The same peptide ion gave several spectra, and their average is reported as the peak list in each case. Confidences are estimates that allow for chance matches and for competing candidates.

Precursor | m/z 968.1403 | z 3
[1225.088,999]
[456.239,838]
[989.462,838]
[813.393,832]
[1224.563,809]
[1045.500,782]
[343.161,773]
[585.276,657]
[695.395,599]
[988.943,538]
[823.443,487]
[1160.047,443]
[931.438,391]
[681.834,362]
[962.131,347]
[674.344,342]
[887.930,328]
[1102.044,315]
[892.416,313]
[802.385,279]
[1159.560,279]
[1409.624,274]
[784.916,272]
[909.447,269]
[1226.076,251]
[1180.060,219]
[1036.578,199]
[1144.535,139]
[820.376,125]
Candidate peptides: {"VENLEDLLDSTANQVEHASLTLDGYR": "fairly high, 90%"}
Calculated monoisotopic mass: 2901.3992 Da
Order not fixed by the main ion series: V1-N3, T11-R26
Fragment annotation: b4 = 456.24; b7 = 813.39; y19++ = 1045.50; b3 = 343.16; b5 = 585.28; y18++ = 988.94; y21++ 13C = 1160.05; y17++ = 931.44; p-H2O+++ = 962.13; y16++ = 887.93; y20++ = 1102.04; y21++ = 1159.56; b8-NH3 = 909.45

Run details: Sampled organism(s): Zea mays. Precursor fragmentation: CID.